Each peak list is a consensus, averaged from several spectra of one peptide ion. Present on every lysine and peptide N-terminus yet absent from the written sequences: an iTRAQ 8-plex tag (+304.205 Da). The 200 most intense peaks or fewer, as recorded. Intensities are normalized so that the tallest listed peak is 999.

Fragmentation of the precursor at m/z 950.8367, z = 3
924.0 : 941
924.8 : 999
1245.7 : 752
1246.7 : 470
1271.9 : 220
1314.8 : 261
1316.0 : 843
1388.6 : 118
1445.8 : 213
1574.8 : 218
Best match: WLDSINVIAEESQGFFMQK
Match probability: 0.60
Could also be: other 0.40
Interpreted peaks: 1245.7 b8, 1445.8 b10, 1574.8 b11, 924.0 b14++, 1388.6 y9-NH3, 1246.7 b8 isotope

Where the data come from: Sampled organism(s): Arabidopsis thaliana. Fragmentation was done with CID. Fragments were measured at unit resolution, so match them within 0.5 m/z.